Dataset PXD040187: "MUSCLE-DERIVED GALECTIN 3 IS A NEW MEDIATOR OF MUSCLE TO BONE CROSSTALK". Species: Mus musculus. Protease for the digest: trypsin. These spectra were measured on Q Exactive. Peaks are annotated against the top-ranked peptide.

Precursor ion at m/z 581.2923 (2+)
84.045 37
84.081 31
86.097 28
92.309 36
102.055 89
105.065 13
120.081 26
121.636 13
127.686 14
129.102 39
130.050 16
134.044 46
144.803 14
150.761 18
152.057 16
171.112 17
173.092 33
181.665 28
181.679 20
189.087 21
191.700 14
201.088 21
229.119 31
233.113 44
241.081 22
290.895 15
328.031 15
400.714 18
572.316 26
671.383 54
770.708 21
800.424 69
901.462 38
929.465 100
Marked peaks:
mz,ion
134.044,y1+
233.113,y2+
189.087,b2+
572.316,b6+
671.383,b7+
800.424,b8+
400.714,b8++
929.465,b9+
84.045,immonium E-H2O
102.055,immonium E
Possible sequences:
- TSGRVAVEEVD [99%]
Elemental formula: C47H80N14O20
Calculated mass: 1160.5673 Da
Error: +2.3 ppm
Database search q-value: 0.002